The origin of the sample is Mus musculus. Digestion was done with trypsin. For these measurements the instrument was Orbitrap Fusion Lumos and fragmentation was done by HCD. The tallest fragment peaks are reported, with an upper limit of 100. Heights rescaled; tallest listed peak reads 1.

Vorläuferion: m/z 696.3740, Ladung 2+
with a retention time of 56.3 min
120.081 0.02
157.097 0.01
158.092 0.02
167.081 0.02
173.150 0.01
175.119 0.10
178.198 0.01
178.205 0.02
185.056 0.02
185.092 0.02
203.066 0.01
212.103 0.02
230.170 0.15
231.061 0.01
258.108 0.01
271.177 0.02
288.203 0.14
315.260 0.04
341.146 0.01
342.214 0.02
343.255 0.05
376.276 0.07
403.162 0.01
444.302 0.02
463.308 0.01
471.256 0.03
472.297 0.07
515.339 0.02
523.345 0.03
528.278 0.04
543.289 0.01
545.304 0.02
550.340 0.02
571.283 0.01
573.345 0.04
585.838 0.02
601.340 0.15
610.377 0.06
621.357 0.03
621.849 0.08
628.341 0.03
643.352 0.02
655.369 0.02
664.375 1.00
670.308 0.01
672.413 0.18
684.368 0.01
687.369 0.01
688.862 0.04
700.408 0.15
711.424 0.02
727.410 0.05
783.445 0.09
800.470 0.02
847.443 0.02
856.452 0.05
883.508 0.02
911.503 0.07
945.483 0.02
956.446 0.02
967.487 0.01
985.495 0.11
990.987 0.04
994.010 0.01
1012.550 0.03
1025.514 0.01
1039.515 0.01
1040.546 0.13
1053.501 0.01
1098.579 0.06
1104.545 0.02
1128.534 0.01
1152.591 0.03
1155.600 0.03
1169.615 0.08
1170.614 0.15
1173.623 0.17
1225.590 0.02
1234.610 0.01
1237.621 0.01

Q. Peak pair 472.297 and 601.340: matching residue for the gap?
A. The step is 129.043; glutamate (E) has residue mass 129.043 and matches it.

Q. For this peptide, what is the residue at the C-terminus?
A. R, arginine.

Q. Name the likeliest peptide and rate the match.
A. (tmt)-LEEVM(ox)QELR (near certain)

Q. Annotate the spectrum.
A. 664.375: precursor-CH4SO++, 672.413: a4, 601.340: b3, 700.408: b4, 230.170: cleaved tag, 288.203: y2, 1040.546: b7-CH4SO, 985.495: y8-CH4SO, 175.119: y1, 783.445: b5-CH4SO, 472.297: b2, 911.503: b6-CH4SO, 727.410: y6-CH4SO, 856.452: y7-CH4SO, 343.255: b1, 315.260: a1, 573.345: a3, 528.278: y4-NH3, 628.341: y5-CH4SO, 271.177: y2-NH3, 158.092: y1-NH3, 847.443: b5, 444.302: a2, 545.304: y4, 1104.545: b7, 687.369: precursor-H2O++